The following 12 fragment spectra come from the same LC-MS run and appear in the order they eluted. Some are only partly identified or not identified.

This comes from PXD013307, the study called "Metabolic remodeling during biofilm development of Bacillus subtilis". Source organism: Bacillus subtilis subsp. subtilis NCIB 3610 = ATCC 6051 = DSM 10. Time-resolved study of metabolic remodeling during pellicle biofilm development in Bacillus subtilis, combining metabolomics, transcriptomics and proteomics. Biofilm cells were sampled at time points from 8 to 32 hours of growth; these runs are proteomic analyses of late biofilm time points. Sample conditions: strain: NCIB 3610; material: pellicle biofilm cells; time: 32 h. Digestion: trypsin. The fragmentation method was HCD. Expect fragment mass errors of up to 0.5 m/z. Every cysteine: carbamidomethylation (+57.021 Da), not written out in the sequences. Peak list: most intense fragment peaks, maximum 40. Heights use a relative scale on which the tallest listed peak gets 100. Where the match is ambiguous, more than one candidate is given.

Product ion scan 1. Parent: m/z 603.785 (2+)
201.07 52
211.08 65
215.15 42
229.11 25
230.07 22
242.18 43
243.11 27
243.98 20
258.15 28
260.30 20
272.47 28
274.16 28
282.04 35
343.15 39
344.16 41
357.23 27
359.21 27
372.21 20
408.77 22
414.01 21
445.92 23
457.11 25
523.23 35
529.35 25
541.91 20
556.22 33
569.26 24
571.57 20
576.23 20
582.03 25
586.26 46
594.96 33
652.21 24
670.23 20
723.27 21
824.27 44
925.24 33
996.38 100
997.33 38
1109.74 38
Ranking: {"PLATTAEGCMR": "near certain"}
Modifications: only the fixed ones
Intensity explained: 36%
Protein's organism: Bacillus subtilis
Precursor neutral mass: 1205.555 Da
Fragment annotation:
201.07 52 none
211.08 65 b2+
215.15 42 none
229.11 25 none
230.07 22 none
242.18 43 none
243.11 27 none
243.98 20 none
258.15 28 none
260.30 20 none
272.47 28 none
274.16 28 none
282.04 35 b3+
343.15 39 none
344.16 41 none
357.23 27 none
359.21 27 none
372.21 20 none
408.77 22 none
414.01 21 none
445.92 23 none
457.11 25 none
523.23 35 y4+
529.35 25 none
541.91 20 none
556.22 33 none
569.26 24 none
571.57 20 none
576.23 20 none
582.03 25 none
586.26 46 none
594.96 33 precursor-H2O++
652.21 24 y5+
670.23 20 none
723.27 21 y6+
824.27 44 y7+
925.24 33 y8+
996.38 100 y9+
997.33 38 y9+ M+1
1109.74 38 y10+

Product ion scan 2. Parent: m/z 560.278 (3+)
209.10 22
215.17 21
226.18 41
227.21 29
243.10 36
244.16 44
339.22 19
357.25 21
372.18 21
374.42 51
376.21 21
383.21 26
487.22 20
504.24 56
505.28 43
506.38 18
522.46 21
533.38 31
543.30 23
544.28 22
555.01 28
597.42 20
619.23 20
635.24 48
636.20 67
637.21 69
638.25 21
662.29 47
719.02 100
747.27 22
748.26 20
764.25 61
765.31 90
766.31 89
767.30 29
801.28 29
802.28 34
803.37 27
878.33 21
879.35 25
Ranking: {"DKLEEWIEMSN(deam)RK": "very likely"}
Modifications: deamidation on N11
Intensity explained: 31%
Protein's organism: Bacillus subtilis
Precursor neutral mass: 1677.812 Da
Fragment annotation:
209.10 22 none
215.17 21 none
226.18 41 none
227.21 29 none
243.10 36 none
244.16 44 b2+
339.22 19 b3-H2O+
357.25 21 b3+
372.18 21 none
374.42 51 none
376.21 21 none
383.21 26 y6++
487.22 20 y4-H2O+
504.24 56 none
505.28 43 none
506.38 18 none
522.46 21 b8++
533.38 31 none
543.30 23 none
544.28 22 none
555.01 28 none
597.42 20 y9++
619.23 20 y5-NH3+
635.24 48 none
636.20 67 y5+
637.21 69 none
638.25 21 none
662.29 47 y10++
719.02 100 none
747.27 22 none
748.26 20 none
764.25 61 none
765.31 90 y6+
766.31 89 none
767.30 29 none
801.28 29 b6+
802.28 34 none
803.37 27 none
878.33 21 y7+
879.35 25 none

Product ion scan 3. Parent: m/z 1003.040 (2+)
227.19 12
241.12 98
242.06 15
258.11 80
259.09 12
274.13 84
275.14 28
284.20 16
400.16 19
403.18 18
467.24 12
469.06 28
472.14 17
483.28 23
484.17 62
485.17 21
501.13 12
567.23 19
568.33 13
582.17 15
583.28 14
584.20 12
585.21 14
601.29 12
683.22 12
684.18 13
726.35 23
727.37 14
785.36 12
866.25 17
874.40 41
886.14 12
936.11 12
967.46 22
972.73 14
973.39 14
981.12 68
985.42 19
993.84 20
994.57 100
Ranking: {"TRPEGGKPFVQYLQEVR isolated at M+1": "likely"}
Precursor neutral mass: 2004.065 Da (M+1 peak)
Fragment annotation:
227.19 12 none
241.12 98 b2-NH3+
242.06 15 none
258.11 80 b2+
259.09 12 none
274.13 84 y2+
275.14 28 none
284.20 16 none
400.16 19 none
403.18 18 y3+
467.24 12 b4-NH3+
469.06 28 none
472.14 17 none
483.28 23 none
484.17 62 b4+
485.17 21 b4+ M+1
501.13 12 none
567.23 19 none
568.33 13 none
582.17 15 none
583.28 14 none
584.20 12 none
585.21 14 none
601.29 12 none
683.22 12 none
684.18 13 none
726.35 23 b7+
727.37 14 b7+ M+1
785.36 12 none
866.25 17 none
874.40 41 y15++
886.14 12 none
936.11 12 none
967.46 22 none
972.73 14 none
973.39 14 none
981.12 68 none
985.42 19 none
993.84 20 none
994.57 100 none

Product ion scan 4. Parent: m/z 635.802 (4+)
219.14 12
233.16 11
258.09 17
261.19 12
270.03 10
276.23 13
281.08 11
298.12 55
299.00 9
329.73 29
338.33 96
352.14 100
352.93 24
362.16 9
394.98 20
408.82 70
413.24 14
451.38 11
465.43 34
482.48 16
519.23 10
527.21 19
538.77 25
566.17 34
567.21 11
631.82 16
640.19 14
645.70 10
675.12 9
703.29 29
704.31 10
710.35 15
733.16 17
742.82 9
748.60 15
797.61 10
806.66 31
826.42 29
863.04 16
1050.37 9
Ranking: {"HCPNGHLIFVDEASHWINHEK": "near certain"}
Modifications: only the fixed ones
Intensity explained: 64%
Protein's organism: Bacillus subtilis
Precursor neutral mass: 2539.179 Da
Fragment annotation:
219.14 12 none
233.16 11 none
258.09 17 y2-H2O+
261.19 12 none
270.03 10 a2+
276.23 13 y2+
281.08 11 none
298.12 55 b2+
299.00 9 none
329.73 29 none
338.33 96 none
352.14 100 b6++
352.93 24 none
362.16 9 none
394.98 20 none
408.82 70 b7++
413.24 14 y3+
451.38 11 none
465.43 34 b8++
482.48 16 y7++
519.23 10 none
527.21 19 y4+
538.77 25 b9++
566.17 34 b5+
567.21 11 b5+ M+1
631.82 16 none
640.19 14 none
645.70 10 b11++
675.12 9 none
703.29 29 b6+
704.31 10 b6+ M+1
710.35 15 none
733.16 17 y12++
742.82 9 none
748.60 15 y19+++
797.61 10 none
806.66 31 y13++
826.42 29 y6+
863.04 16 y14++
1050.37 9 y8+

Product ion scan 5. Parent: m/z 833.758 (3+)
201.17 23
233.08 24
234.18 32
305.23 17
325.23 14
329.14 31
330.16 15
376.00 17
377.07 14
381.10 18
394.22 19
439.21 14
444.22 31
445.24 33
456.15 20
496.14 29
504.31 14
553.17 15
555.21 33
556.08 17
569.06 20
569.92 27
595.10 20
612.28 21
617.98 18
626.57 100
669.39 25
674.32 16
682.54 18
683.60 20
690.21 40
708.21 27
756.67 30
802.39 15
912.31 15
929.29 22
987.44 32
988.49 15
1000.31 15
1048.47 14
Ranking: {"RIGFGANAVGGHNLFPNLNDETGK isolated at M+1": "likely"}
Precursor neutral mass: 2498.252 Da (M+1 peak)
Fragment annotation:
201.17 23 none
233.08 24 none
234.18 32 none
305.23 17 y3+
325.23 14 none
329.14 31 none
330.16 15 none
376.00 17 none
377.07 14 none
381.10 18 none
394.22 19 b8++
439.21 14 none
444.22 31 b9++
445.24 33 none
456.15 20 none
496.14 29 none
504.31 14 none
553.17 15 none
555.21 33 none
556.08 17 none
569.06 20 none
569.92 27 none
595.10 20 y17+++
612.28 21 none
617.98 18 none
626.57 100 b13++
669.39 25 none
674.32 16 none
682.54 18 none
683.60 20 none
690.21 40 none
708.21 27 none
756.67 30 b15++
802.39 15 none
912.31 15 none
929.29 22 none
987.44 32 y9+
988.49 15 y9+ M+1
1000.31 15 none
1048.47 14 none

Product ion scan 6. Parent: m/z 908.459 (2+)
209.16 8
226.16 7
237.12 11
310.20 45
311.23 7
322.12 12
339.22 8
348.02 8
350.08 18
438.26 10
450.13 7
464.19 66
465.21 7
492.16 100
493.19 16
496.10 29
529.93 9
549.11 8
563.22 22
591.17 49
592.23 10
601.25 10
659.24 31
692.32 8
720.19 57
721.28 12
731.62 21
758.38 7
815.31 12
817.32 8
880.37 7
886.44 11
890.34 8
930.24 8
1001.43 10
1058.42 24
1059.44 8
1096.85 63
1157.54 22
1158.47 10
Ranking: {"DGS(-h2o)LHVEPIAGVYWYK": "toss-up", "D(-h2o)GSLHVEPIAGVYWYK": "toss-up"}
The site of the modification is ambiguous.
Protein's organism: Bacillus subtilis
Precursor neutral mass: 1814.903 Da
Fragment annotation for the leading candidate:
209.16 8 none
226.16 7 none
237.12 11 none
310.20 45 y2+
311.23 7 none
322.12 12 none
339.22 8 none
348.02 8 none
350.08 18 none
438.26 10 none
450.13 7 none
464.19 66 a5+
465.21 7 none
492.16 100 b5+
493.19 16 b5+ M+1
496.10 29 y3+
529.93 9 b11++
549.11 8 none
563.22 22 a6+
591.17 49 b6+
592.23 10 b6+ M+1
601.25 10 none
659.24 31 y4+
692.32 8 a7+
720.19 57 b7+
721.28 12 b7+ M+1
731.62 21 y12++
758.38 7 y5+
815.31 12 y6+
817.32 8 b8+
880.37 7 none
886.44 11 y7+
890.34 8 none
930.24 8 b9+
1001.43 10 b10+
1058.42 24 b11+
1059.44 8 b11+ M+1
1096.85 63 none
1157.54 22 b12+
1158.47 10 b12+ M+1

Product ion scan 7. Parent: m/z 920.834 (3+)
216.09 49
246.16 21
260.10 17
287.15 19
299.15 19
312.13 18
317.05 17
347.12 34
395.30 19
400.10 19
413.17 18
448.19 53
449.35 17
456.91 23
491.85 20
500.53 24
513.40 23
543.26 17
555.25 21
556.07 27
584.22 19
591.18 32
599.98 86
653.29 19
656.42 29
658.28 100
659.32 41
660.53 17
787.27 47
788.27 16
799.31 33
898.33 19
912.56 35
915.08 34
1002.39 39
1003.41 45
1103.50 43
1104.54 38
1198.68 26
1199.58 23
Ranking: {"KLGLTASQISQALMSQTSQEPLTTVK": "near certain"}
Modifications: none
Intensity explained: 69%
Protein's organism: Bacillus subtilis
Precursor neutral mass: 2759.480 Da
Fragment annotation:
216.09 49 none
246.16 21 y2+
260.10 17 none
287.15 19 none
299.15 19 b3+
312.13 18 none
317.05 17 none
347.12 34 y3+
395.30 19 b4-NH3+
400.10 19 b8++
413.17 18 none
448.19 53 y4+
449.35 17 y4+ M+1
456.91 23 b9++
491.85 20 none
500.53 24 b10++
513.40 23 b5+
543.26 17 y5-H2O+
555.25 21 none
556.07 27 none
584.22 19 b6+
591.18 32 none
599.98 86 b12++
653.29 19 b7-H2O+
656.42 29 b13++
658.28 100 y6+
659.32 41 y6+ M+1
660.53 17 none
787.27 47 y7+
788.27 16 y7+ M+1
799.31 33 b8+
898.33 19 y8-NH3+
912.56 35 b9+
915.08 34 none
1002.39 39 y9+
1003.41 45 none
1103.50 43 y10+
1104.54 38 none
1198.68 26 b12+
1199.58 23 b12+ M+1

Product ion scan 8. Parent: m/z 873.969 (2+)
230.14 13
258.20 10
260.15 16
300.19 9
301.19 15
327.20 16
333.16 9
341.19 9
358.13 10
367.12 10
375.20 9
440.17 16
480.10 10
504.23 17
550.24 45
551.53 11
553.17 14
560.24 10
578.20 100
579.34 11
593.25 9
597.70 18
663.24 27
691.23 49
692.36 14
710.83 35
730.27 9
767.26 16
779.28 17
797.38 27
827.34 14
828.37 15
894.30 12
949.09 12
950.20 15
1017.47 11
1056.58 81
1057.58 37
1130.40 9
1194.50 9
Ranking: {"EIS(-h2o)EHIPSAALIEDIK": "long shot", "E(-h2o)ISEHIPSAALIEDIK": "long shot", "EISE(-h2o)HIPSAALIEDIK": "long shot"}
The site of the modification is ambiguous.
Protein's organism: Bacillus subtilis
Precursor neutral mass: 1745.923 Da
Fragment annotation for the leading candidate:
230.14 13 none
258.20 10 none
260.15 16 y2+
300.19 9 none
301.19 15 none
327.20 16 none
333.16 9 none
341.19 9 none
358.13 10 y3-NH3+
367.12 10 none
375.20 9 y3+
440.17 16 none
480.10 10 none
504.23 17 y4+
550.24 45 a5+
551.53 11 none
553.17 14 none
560.24 10 b5-H2O+
578.20 100 b5+
579.34 11 b5+ M+1
593.25 9 none
597.70 18 none
663.24 27 a6+
691.23 49 b6+
692.36 14 b6+ M+1
710.83 35 none
730.27 9 y6+
767.26 16 none
779.28 17 none
797.38 27 none
827.34 14 none
828.37 15 none
894.30 12 none
949.09 12 none
950.20 15 none
1017.47 11 b10+
1056.58 81 y10+
1057.58 37 y10+ M+1
1130.40 9 b11+
1194.50 9 none

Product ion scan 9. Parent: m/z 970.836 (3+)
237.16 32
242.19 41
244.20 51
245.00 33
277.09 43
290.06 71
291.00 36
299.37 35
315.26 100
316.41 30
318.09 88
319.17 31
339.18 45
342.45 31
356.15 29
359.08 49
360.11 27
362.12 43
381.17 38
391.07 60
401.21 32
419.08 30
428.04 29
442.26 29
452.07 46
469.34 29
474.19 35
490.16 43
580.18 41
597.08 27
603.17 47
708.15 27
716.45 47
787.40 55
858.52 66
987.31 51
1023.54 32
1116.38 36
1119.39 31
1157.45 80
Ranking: {"GIANLQPYTIGEGDTAADVSDIILTHPK isolated at M+1": "very likely"}
Modifications: none
Intensity explained: 23%
Protein's organism: Bacillus subtilis
Precursor neutral mass: 2909.486 Da (M+1 peak)
Fragment annotation:
237.16 32 none
242.19 41 b3+
244.20 51 y2+
245.00 33 none
277.09 43 none
290.06 71 none
291.00 36 none
299.37 35 none
315.26 100 none
316.41 30 none
318.09 88 none
319.17 31 none
339.18 45 none
342.45 31 none
356.15 29 b4+
359.08 49 none
360.11 27 none
362.12 43 none
381.17 38 y3+
391.07 60 none
401.21 32 none
419.08 30 none
428.04 29 none
442.26 29 none
452.07 46 none
469.34 29 b5+
474.19 35 none
490.16 43 none
580.18 41 none
597.08 27 b6+
603.17 47 none
708.15 27 y6+
716.45 47 none
787.40 55 none
858.52 66 none
987.31 51 b20++
1023.54 32 y9+
1116.38 36 none
1119.39 31 none
1157.45 80 y22++

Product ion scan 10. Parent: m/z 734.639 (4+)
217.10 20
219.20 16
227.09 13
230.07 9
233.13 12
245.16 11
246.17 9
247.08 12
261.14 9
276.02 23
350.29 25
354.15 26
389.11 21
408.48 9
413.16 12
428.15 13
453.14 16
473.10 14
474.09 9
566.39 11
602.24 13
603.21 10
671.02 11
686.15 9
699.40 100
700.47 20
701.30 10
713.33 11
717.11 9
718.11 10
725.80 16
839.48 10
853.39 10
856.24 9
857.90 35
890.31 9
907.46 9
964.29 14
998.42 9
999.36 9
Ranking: {"TDHVLFIAAGAFHMAKPSDLIPELQGR isolated at M+1": "very likely"}
Modifications: none
Intensity explained: 42%
Protein's organism: Bacillus subtilis
Precursor neutral mass: 2934.527 Da (M+1 peak)
Fragment annotation:
217.10 20 b2+
219.20 16 none
227.09 13 b4++
230.07 9 none
233.13 12 none
245.16 11 none
246.17 9 none
247.08 12 none
261.14 9 none
276.02 23 none
350.29 25 y6++
354.15 26 b3+
389.11 21 none
408.48 9 none
413.16 12 none
428.15 13 none
453.14 16 b4+
473.10 14 none
474.09 9 none
566.39 11 b5+
602.24 13 y5+
603.21 10 none
671.02 11 none
686.15 9 none
699.40 100 y6+
700.47 20 y6+ M+1
701.30 10 none
713.33 11 b6+
717.11 9 none
718.11 10 none
725.80 16 none
839.48 10 none
853.39 10 none
856.24 9 b16++
857.90 35 none
890.31 9 none
907.46 9 none
964.29 14 none
998.42 9 none
999.36 9 none

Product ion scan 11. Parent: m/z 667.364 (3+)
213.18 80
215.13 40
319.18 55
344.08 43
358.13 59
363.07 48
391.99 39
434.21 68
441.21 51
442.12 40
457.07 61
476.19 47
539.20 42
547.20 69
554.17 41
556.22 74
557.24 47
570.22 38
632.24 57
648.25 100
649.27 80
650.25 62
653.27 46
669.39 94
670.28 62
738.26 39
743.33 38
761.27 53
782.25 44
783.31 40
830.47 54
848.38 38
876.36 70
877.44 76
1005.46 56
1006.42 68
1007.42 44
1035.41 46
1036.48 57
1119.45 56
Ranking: {"VIDN(deam)NIIVLEDLTLDTAK": "toss-up", "VIDNN(deam)IIVLEDLTLDTAK": "long shot"}
The site of the modification is ambiguous.
Precursor neutral mass: 1999.070 Da
Fragment annotation for the leading candidate:
213.18 80 b2+
215.13 40 none
319.18 55 y3+
344.08 43 none
358.13 59 none
363.07 48 none
391.99 39 none
434.21 68 y4+
441.21 51 none
442.12 40 none
457.07 61 none
476.19 47 none
539.20 42 b5-H2O+
547.20 69 y5+
554.17 41 none
556.22 74 none
557.24 47 none
570.22 38 none
632.24 57 none
648.25 100 y6+
649.27 80 none
650.25 62 none
653.27 46 none
669.39 94 none
670.28 62 none
738.26 39 none
743.33 38 none
761.27 53 y7+
782.25 44 none
783.31 40 none
830.47 54 none
848.38 38 none
876.36 70 y8+
877.44 76 none
1005.46 56 y9+
1006.42 68 none
1007.42 44 none
1035.41 46 none
1036.48 57 none
1119.45 56 none

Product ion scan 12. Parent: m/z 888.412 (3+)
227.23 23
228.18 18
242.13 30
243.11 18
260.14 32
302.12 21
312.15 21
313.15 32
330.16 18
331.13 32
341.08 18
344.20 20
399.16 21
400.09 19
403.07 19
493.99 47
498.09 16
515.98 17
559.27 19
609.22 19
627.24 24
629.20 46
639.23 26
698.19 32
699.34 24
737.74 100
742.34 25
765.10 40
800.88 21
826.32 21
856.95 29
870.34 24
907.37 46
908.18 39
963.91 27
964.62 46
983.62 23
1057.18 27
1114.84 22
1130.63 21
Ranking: {"M(ox)DGDDWLTIANIISDVYDDYRR isolated at M+1": "very likely"}
Modifications: oxidation on M1
Intensity explained: 43%
Protein's organism: Bacillus subtilis
Precursor neutral mass: 2662.214 Da (M+1 peak)
Fragment annotation:
227.23 23 none
228.18 18 none
242.13 30 none
243.11 18 none
260.14 32 none
302.12 21 b3-H2O+
312.15 21 none
313.15 32 y2-H2O+
330.16 18 none
331.13 32 y2+
341.08 18 none
344.20 20 none
399.16 21 none
400.09 19 none
403.07 19 none
493.99 47 y7++ or y3+
498.09 16 none
515.98 17 none
559.27 19 none
609.22 19 y4+
627.24 24 none
629.20 46 none
639.23 26 none
698.19 32 none
699.34 24 none
737.74 100 b13++
742.34 25 none
765.10 40 y12++
800.88 21 y13++ or y20+++
826.32 21 none
856.95 29 y14++
870.34 24 y6-NH3+
907.37 46 y15++
908.18 39 none
963.91 27 y16++
964.62 46 none
983.62 23 none
1057.18 27 y17++
1114.84 22 y18++
1130.63 21 none